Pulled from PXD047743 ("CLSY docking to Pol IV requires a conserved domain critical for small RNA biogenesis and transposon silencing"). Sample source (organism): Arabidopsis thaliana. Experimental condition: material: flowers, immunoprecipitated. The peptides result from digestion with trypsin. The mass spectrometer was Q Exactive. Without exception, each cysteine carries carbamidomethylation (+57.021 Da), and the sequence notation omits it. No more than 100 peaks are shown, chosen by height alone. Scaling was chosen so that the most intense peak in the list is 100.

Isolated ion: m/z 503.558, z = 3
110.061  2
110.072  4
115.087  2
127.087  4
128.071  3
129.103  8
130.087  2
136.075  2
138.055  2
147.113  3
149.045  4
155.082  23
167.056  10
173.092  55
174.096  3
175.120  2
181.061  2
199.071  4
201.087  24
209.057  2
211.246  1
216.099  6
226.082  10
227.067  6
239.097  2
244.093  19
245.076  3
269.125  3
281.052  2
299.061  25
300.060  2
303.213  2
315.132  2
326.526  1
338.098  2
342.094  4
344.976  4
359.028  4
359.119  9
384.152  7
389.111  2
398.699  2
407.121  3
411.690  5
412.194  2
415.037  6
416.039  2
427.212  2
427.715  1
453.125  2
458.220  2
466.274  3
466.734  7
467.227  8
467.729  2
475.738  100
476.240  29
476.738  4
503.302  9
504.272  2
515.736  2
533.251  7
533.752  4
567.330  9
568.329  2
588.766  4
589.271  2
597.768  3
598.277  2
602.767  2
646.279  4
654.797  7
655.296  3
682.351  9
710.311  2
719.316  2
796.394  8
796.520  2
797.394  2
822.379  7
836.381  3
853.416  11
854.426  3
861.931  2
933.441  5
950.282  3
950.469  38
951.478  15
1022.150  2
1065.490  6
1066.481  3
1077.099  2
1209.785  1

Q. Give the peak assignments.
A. 147.113 (y1 +K), 303.213 (y2 +R), 466.274 (y3 +Y), 567.330 (y4 +T), 682.351 (y5 +D), 796.394 (y6 +N), 398.699 (y6(2+)), 853.416 (y7 +G), 427.212 (y7(2+)), 950.469 (y8 +P), 475.738 (y8(2+)), 1065.490 (y9 +D), 533.251 (y9(2+)), 597.768 (y10(2+) +E), 654.797 (y11(2+) +N), 719.316 (y12(2+) +E), 201.087 (b2 +AE), 315.132 (b3 +N), 129.103 (y1-H2O), 130.087 (y1-NH3), 836.381 (y7-NH3), 933.441 (y8-NH3), 466.734 (y8-H2O(2+)), 467.227 (y8-NH3(2+)), 588.766 (y10-H2O(2+)), 646.279 (y11-NH3(2+)), 710.311 (y12-H2O(2+)), 173.092 (a2), 127.087 (int. PG-CO), 155.082 (int. PG), 216.099 (int. EN-CO), 226.082 (int. EN-H2O), 227.067 (int. ED-H2O), 244.093 (int. EN), 245.076 (int. ED), 269.125 (int. PGN), 359.119 (int. NED), 384.152 (int. DPGN), 136.075 (imm(Y)), 174.096 (a2 isotope), 427.715 (y7(2+) isotope), 467.729 (y8-NH3(2+) isotope), 476.240 (y8(2+) isotope), 476.738 (y8(2+) 2nd isotope), 533.752 (y9(2+) isotope), 568.329 (y4 isotope), 589.271 (y10-H2O(2+) isotope), 655.296 (y11(2+) isotope), 797.394 (y6 isotope), 854.426 (y7 isotope), 951.478 (y8 isotope)

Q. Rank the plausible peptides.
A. AENEDPGNDTYRK - very high

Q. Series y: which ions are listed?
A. y1, y2, y3, y4, y5, y6, y7, y8, y9, y10, y11 and y12.

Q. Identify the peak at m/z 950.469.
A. That's y8 at m/z 950.469, in other words the last 8 residues (PGNDTYRK), charge 1+.

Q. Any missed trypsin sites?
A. 1; cleavage was missed after R12.